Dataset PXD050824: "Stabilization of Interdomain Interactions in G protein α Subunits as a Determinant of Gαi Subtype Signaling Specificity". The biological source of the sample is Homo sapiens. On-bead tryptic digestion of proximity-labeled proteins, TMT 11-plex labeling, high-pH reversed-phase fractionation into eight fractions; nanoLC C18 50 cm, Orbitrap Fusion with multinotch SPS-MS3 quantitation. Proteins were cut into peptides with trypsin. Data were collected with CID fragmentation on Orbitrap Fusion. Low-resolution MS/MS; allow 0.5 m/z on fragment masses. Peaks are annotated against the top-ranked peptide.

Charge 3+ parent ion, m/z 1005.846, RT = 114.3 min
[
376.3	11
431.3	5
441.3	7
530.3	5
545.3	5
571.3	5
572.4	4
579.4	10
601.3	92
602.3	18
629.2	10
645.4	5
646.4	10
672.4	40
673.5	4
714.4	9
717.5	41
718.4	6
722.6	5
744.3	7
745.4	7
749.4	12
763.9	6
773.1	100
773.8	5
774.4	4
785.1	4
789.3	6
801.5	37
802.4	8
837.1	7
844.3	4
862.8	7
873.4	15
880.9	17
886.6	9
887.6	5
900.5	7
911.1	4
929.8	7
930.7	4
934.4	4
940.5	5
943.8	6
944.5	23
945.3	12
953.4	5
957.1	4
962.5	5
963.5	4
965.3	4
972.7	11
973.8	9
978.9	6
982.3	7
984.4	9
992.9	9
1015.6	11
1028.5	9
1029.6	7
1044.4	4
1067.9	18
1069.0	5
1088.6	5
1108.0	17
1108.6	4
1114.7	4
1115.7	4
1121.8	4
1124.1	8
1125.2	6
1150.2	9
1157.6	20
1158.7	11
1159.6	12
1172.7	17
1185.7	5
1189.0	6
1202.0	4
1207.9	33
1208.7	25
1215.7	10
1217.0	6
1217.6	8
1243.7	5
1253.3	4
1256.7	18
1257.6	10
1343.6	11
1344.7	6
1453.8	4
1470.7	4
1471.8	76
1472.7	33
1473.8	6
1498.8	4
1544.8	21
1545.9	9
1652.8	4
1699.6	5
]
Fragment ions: 376.3 y1 +K[+229.1629]; 601.3 y4 +PGA; 672.4 y5 +A; 801.5 y6 +E; 900.5 y7 +V; 1015.6 y8 +D; 1114.7 y9 +V; 1243.7 y10 +E; 1544.8 y13 +PGM[+15.9949]; 773.1 y13^2; 837.1 y14^2 +Q; 880.9 y15^2 +S; 1150.2 y20^2; 1185.7 y21^2 +A; 545.3 b3 +[+229.1629]-TDV; 646.4 b4 +T; 717.5 b5 +A; 1028.5 b8 +PDV; 1157.6 b9 +E; 579.4 b9^2; 1256.7 b10 +V; 1471.8 b12 +SQ; 785.1 b13^2 +P; 1108.0 b19^2; 1172.7 b20^2 +E; 1207.9 b21^2 +A; 1453.8 b12-18; 1343.6 b11 or y24^2; 602.3 y4 iso1; 673.5 y5 iso1; 718.4 b5 iso1; 802.4 y6 iso1; 1029.6 b8 iso1; 1158.7 b9 iso1; 1257.6 b10 iso1; 1472.7 b12 iso1; 1545.9 y13 iso1
Rank 1: [+229.1629]-TDVTAPDVEVSQPGM[+15.9949]EVDVEAPGAK[+229.1629], probability 0.99
Theoretical neutral mass: 3014.5160 Da
Intensity explained: 63%
Protein: Protein AHNAK2 (AHNAK2, Q8IVF2)
Location: 3095-3119
Organism: Homo sapiens
Order not shown by the fragments: T1-V3, P6-V8, G14-M15, P22-A24